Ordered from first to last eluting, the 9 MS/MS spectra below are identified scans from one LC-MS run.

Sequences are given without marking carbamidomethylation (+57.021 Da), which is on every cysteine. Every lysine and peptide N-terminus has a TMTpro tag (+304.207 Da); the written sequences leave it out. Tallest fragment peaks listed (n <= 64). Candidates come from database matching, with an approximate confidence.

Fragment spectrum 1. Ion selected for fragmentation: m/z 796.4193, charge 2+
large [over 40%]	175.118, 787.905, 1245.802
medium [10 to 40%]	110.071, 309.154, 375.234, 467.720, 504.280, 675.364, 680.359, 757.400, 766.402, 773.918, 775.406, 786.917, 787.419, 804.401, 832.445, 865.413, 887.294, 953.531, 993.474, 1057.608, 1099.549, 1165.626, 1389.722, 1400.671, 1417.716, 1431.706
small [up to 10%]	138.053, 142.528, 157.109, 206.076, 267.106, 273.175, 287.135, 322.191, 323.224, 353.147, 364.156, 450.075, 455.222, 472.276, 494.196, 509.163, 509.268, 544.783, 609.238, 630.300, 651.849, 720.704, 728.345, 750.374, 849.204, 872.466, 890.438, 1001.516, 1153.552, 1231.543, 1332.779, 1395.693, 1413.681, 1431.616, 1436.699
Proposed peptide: SAPDRQEEISR
Reliability: 0.90
Mods: only the fixed ones
Molecular formula: C59[13C]7H111N19[15N]2O24
Observed mass: 1590.824 Da
Explained peaks:
157.11 → y1-H2O
175.12 → y1
375.23 → y3
504.28 → y4
544.78 → b7^2
675.36 → b4
787.42 → precursor-H2O^2
787.91 → precursor-NH3^2
1389.72 → a10
1400.67 → b10-NH3
1417.72 → b10

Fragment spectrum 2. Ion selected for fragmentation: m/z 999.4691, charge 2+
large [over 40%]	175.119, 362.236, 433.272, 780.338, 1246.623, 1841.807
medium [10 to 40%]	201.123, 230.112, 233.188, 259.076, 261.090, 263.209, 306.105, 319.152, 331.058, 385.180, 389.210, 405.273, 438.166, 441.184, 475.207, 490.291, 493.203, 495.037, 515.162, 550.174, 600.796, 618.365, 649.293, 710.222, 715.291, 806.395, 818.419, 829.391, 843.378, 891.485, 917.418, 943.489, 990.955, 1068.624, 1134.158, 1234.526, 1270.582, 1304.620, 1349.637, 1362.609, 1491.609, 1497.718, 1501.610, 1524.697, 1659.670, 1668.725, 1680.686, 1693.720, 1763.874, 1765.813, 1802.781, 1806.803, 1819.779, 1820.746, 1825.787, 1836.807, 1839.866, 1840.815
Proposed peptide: GAGQQQSQEMMEVDR
Reliability: 0.99
Mods: only the fixed ones
Molecular formula: C73[13C]7H133N23[15N]2O30S2
Protein's organism: Homo sapiens
Observed mass: 1996.924 Da
Explained peaks:
175.12 → y1
362.24 → b1
385.18 → int(QQQ)
389.21 → y3
405.27 → a2
433.27 → b2
490.29 → b3
649.29 → y5
780.34 → y6
943.49 → b7-H2O
990.96 → precursor-NH3^2
1234.53 → y10-H2O
1349.64 → b10
1491.61 → y12-NH3
1806.80 → b14-NH3

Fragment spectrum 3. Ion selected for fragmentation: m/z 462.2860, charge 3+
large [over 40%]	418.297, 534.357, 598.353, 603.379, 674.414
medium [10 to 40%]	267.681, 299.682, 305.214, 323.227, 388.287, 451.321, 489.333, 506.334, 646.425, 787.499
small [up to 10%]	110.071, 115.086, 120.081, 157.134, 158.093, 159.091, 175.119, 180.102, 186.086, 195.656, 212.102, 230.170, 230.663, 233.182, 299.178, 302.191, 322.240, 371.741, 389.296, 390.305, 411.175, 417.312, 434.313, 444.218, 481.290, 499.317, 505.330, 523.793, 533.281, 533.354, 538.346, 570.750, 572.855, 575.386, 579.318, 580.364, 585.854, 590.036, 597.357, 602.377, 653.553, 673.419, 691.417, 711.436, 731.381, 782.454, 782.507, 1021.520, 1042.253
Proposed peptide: IANAIM[+15.9949]K
Reliability: 0.99
Mods: oxidation on M6
Molecular formula: C49[13C]14H111N11[15N]4O16S
Protein's organism: Homo sapiens
Observed mass: 1383.836 Da
Explained peaks:
158.09 → int(AN-CO)
186.09 → int(AN)
267.68 → y2-CH4SO^2
299.68 → y2^2
305.21 → whole tag
390.31 → a1
418.30 → b1
451.32 → y1
489.33 → b2
534.36 → y2-CH4SO
575.39 → a3
598.35 → y2
603.38 → b3
674.41 → b4
711.44 → y3
787.50 → b5

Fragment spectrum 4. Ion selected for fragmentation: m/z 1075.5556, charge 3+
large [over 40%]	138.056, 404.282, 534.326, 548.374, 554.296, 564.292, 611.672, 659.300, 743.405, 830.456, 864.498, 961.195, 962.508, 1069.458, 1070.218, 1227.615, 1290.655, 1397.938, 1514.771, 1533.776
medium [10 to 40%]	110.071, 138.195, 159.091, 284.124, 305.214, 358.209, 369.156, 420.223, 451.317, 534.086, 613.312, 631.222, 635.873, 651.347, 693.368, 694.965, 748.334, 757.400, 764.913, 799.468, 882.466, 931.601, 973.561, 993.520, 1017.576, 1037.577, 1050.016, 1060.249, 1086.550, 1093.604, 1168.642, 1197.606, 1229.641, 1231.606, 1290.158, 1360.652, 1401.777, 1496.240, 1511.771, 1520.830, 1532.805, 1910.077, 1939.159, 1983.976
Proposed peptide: VFTFTHNPHQLHVFETCYNPK
Reliability: 0.90
Mods: only the fixed ones
Molecular formula: C137[13C]14H220N34[15N]4O38S
Protein's organism: Homo sapiens
Observed mass: 3223.645 Da
Explained peaks:
110.07 → imm. H
305.21 → whole tag
404.28 → b1
451.32 → y1
548.37 → y2
693.37 → b9^2
757.40 → b10^2
799.47 → b4
882.47 → b12^2
1037.58 → b6
1086.55 → y6
1197.61 → y7-H2O

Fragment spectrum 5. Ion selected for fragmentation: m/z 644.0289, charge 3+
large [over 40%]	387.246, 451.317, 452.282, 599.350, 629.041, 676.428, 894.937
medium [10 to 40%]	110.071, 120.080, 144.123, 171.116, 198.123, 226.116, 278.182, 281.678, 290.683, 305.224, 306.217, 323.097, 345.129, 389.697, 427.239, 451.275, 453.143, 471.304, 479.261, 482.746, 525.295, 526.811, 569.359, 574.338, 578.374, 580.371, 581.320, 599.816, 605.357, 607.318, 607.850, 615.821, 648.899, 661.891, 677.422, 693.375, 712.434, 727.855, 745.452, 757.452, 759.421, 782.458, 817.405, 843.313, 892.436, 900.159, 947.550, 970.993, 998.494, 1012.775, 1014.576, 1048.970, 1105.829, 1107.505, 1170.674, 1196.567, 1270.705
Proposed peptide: FFIVACDPPQK
Reliability: 0.99
Mods: only the fixed ones
Molecular formula: C78[13C]14H142N16[15N]4O22S
Protein's organism: Homo sapiens
Observed mass: 1929.065 Da
Explained peaks:
120.08 → imm. F
281.68 → y2-NH3^2
387.25 → y4^2
451.32 → y1
452.28 → b1
599.35 → b2
676.43 → y3
712.43 → b3

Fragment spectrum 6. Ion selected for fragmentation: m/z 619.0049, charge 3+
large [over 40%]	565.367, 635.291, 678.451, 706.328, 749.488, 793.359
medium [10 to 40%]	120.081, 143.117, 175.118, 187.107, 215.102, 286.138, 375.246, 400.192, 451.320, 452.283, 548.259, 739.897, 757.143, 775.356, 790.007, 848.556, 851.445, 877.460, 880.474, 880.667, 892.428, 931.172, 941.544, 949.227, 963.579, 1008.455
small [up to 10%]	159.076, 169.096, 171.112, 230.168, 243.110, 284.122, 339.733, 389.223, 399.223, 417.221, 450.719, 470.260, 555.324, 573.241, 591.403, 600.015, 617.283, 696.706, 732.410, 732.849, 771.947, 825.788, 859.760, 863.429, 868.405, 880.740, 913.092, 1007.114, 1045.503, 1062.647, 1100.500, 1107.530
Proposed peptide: FLLAVDVSASMNQR
Reliability: 0.99
Mods: only the fixed ones
Molecular formula: C75[13C]7H136N20[15N]2O24S
Protein's organism: Homo sapiens
Observed mass: 1853.993 Da
Explained peaks:
120.08 → imm. F
143.12 → int(AV-CO)
159.08 → int(SA)
169.10 → int(VS-H2O)
171.11 → int(AV)
175.12 → y1
187.11 → int(VS)
215.10 → int(VD)
243.11 → int(NQ)
286.14 → int(AVD)
399.22 → int(LAVD)
400.19 → y3-NH3
417.22 → y3
452.28 → b1
548.26 → y4
565.37 → b2
617.28 → y5-H2O
635.29 → y5
678.45 → b3
706.33 → y6
749.49 → b4
775.36 → y7-H2O
793.36 → y7
848.56 → b5
892.43 → y8
963.58 → b6
1062.65 → b7

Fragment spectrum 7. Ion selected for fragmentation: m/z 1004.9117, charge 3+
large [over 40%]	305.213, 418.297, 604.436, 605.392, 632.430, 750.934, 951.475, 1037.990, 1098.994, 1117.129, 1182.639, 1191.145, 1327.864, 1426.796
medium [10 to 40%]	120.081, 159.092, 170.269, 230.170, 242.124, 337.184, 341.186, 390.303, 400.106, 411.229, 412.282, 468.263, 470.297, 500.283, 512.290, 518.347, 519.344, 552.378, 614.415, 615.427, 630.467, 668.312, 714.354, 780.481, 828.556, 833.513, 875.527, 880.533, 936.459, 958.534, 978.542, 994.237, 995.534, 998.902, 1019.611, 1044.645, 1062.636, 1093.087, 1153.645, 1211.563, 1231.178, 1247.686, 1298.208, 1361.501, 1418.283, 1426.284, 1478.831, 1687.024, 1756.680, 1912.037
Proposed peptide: ITIPVQTFSNLQIRETSLDTK
Reliability: 0.90
Mods: only the fixed ones
Molecular formula: C122[13C]14H228N30[15N]4O41
Protein's organism: Homo sapiens
Observed mass: 3011.713 Da
Explained peaks:
120.08 → imm. F
305.21 → whole tag
390.30 → a1
418.30 → b1
500.28 → int(IRET)
519.34 → b2
552.38 → y2
604.44 → a3
614.42 → b3-H2O
632.43 → b3
780.48 → y4
828.56 → b5
978.54 → y14^2
998.90 → precursor-H2O^3
1093.09 → y16^2
1117.13 → b17^2
1182.64 → y18-NH3^2
1191.15 → y18^2
1231.18 → b19^2
1247.69 → y19^2
1298.21 → y20^2

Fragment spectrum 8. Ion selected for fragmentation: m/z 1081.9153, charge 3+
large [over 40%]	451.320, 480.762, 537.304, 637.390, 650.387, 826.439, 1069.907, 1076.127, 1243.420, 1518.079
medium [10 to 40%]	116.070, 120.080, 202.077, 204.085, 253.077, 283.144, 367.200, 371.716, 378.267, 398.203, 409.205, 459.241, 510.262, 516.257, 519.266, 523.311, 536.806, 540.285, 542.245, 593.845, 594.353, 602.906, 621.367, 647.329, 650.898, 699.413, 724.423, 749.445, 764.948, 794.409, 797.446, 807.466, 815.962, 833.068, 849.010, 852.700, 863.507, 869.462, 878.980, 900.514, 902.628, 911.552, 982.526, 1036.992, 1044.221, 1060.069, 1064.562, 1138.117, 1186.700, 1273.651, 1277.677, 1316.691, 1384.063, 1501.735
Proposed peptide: SHAVFNIIITQTLYDLQSGNSGEK
Reliability: 0.90
Mods: only the fixed ones
Molecular formula: C132[13C]14H233N33[15N]4O45
Protein's organism: Homo sapiens
Observed mass: 3242.724 Da
Explained peaks:
120.08 → imm. F
451.32 → y1
480.76 → b6^2
537.30 → b7^2
593.85 → b8^2
637.39 → y3
650.39 → b9^2
699.41 → b4
724.42 → y4
764.95 → b11^2
863.51 → b13-NH3^2
982.53 → y7
1186.70 → b8
1501.74 → y11

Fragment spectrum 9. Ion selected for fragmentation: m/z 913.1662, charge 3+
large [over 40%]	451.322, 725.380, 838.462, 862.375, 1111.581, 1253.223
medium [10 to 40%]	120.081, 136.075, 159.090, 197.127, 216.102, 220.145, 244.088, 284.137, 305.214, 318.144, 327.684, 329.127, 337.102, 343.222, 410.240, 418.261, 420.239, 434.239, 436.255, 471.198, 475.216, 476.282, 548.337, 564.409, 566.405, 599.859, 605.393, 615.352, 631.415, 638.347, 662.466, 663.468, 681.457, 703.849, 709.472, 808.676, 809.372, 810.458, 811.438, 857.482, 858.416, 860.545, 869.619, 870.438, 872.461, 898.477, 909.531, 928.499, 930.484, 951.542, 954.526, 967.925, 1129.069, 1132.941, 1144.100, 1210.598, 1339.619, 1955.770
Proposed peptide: QYEILCVSQFTLQCVLK
Reliability: 0.99
Mods: only the fixed ones
Molecular formula: C111[13C]14H203N25[15N]4O34S2
Protein's organism: Homo sapiens
Observed mass: 2736.477 Da
Explained peaks:
120.08 → imm. F
136.08 → imm. Y
305.21 → whole tag
451.32 → y1
476.28 → y5^2
564.41 → y2
663.47 → y3
725.38 → b3
838.46 → b4
951.54 → b5
1111.58 → b6
1144.10 → y16-H2O^2

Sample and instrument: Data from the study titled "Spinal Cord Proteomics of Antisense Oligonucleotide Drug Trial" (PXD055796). The sample derives from Homo sapiens. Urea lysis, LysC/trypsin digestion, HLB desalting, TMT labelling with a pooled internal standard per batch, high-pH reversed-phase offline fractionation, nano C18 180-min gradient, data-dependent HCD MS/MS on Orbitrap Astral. Proteolytic enzyme: trypsin. How were the spectra acquired? On Orbitrap Astral, using HCD.